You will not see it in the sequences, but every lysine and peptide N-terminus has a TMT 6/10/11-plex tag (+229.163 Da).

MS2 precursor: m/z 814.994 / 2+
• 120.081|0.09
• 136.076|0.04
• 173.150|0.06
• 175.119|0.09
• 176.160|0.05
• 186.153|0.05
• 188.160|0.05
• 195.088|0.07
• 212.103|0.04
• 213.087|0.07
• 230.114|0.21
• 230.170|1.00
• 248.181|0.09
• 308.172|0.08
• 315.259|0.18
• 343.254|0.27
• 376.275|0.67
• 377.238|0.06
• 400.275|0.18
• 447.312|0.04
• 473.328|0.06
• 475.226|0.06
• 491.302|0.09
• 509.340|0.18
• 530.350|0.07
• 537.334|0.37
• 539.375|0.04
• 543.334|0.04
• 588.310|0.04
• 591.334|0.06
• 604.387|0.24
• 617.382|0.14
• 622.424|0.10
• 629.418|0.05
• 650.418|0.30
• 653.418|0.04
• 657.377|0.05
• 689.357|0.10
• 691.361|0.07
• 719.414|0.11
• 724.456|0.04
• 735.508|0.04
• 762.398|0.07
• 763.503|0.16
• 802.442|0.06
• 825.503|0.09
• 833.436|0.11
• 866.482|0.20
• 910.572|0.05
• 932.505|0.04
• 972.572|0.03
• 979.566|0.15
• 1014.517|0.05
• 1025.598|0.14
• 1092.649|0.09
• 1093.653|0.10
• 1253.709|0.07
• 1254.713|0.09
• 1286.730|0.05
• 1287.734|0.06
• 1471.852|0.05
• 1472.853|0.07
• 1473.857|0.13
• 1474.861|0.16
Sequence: LGHLIFDLDK, probability 0.99
Modifications: only the fixed ones
Molecular formula: C71[13C]8H127N15[15N]2O19
Share of listed intensity explained: 67%
Backbone bonds with an ion: 9 of 9
Protein: Small ribosomal subunit protein uS2m (mRpS2, Q8MSS7)
Protein's organism: Drosophila melanogaster
Order taken from the database: none
Fragment assignments:
ion	m/z
y1	376.275
y2	491.302
y3	604.387
y4	719.414
y5	866.482
y6	979.566
y7	1092.649
y9	1286.730
b1	343.254
b2	400.275
b3	537.334
b4	650.418
b5	763.503
b6	910.572
b7	1025.598
b9	1253.709
a1	315.259
a3	509.340
a4	622.424
a5	735.508
int GH	195.088
int GHL	308.172
imm. F	120.081
whole tag	230.170
y7 M+1	1093.653
b9 M+1	1254.713
y9 M+1	1287.734

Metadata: The sample material stems from Drosophila melanogaster. Conditions of this sample: run type: fraction series; strain: w1118; material: thorax (skeletal muscle), male; mixed conditions: age 1 week and 8 weeks; fraction: 11. The peptides result from digestion with trypsin. Acquired on Orbitrap Fusion with HCD.